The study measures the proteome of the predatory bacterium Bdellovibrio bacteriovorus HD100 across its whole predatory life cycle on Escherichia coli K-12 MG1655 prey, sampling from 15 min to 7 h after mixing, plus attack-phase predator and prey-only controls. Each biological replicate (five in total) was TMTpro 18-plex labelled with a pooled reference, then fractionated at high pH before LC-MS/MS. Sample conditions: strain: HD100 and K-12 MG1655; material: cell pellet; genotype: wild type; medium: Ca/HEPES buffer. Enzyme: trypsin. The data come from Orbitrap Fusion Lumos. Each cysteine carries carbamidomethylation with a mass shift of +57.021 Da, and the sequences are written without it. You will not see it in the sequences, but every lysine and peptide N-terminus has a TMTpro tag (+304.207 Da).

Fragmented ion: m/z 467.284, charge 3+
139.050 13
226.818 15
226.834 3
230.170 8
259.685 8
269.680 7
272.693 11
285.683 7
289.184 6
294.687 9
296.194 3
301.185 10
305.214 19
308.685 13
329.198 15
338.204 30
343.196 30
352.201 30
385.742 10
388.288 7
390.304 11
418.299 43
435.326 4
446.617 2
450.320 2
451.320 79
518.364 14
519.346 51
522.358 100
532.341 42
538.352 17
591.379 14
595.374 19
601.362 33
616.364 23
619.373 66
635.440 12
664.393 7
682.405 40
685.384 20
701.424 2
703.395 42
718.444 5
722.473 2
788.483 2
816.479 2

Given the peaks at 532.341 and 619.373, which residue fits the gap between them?
The observed gap, 87.032, agrees with the residue mass of serine (S), 87.032.

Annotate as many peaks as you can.
451.320 (y1 +K), 538.352 (y2 +S), 269.680 (y2²⁺), 595.374 (y3 +G), 682.405 (y4 +S), 418.299 (b1 +I), 532.341 (b2 +N), 619.373 (b3 +S), 718.444 (b4 +V), 289.184 (y3-H2O²⁺), 664.393 (y4-H2O), 601.362 (b3-H2O), 390.304 (a1), 591.379 (a3), 305.214 (intact tag)

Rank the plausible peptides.
- INSVSGSK (99%)

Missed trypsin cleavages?
No missed cleavages.

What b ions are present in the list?
b1, b2, b3 and b4.